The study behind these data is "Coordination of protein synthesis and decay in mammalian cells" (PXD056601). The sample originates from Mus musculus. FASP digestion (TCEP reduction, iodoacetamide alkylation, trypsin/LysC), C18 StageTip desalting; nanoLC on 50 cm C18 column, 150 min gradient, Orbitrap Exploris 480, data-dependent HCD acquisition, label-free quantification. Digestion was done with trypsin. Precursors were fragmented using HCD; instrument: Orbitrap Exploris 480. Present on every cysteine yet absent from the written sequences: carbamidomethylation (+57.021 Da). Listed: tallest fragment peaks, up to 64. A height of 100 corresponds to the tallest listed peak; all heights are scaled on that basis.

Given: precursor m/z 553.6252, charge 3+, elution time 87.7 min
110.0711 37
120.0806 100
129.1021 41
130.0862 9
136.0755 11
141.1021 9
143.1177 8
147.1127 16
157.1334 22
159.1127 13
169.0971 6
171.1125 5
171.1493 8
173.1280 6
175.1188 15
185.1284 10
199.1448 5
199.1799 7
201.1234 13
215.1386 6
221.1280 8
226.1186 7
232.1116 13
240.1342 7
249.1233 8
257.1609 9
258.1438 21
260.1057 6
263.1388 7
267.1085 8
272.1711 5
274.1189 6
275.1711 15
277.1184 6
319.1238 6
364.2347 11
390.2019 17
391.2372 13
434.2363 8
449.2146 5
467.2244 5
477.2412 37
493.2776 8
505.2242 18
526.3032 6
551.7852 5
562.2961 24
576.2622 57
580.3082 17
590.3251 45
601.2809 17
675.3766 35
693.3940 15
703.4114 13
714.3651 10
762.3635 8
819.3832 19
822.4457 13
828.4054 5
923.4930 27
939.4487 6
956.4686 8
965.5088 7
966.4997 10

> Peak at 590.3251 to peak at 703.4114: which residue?
Taking the difference yields 113.0863, in agreement with leucine or isoleucine (L/I), residue mass 113.0841.

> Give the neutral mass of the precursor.
First m/z − 1.00728, then × 3: 1657.854 Da.

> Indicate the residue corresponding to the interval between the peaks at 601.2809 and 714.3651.
The residue mass of leucine or isoleucine (L/I) is 113.0841, which matches the gap of 113.0842.

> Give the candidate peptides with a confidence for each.
1) KEVEDLNQLLSSQR (0.99)

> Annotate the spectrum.
y(1) at 175.1188; y(4) at 477.2412; y(5) at 590.3251; y(6) at 703.4114; b(2) at 258.1438; b(5) at 601.2809; b(6) at 714.3651; b(7) at 828.4054; b(8) at 956.4686; b(2)-H2O at 240.1342; b(8)-NH3 at 939.4487

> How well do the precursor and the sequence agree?
Since the calculated m/z is 553.6284, the error works out to -5.9 ppm.

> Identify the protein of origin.
Centrosomal protein of 55 kDa (Cep55, Q8BT07), residues 273 to 286.

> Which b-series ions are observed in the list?
b2, b5, b6, b7 and b8.

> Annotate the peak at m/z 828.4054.
The m/z 828.4054 peak is b(7), meaning the first 7 residues (KEVEDLN), charge 1+.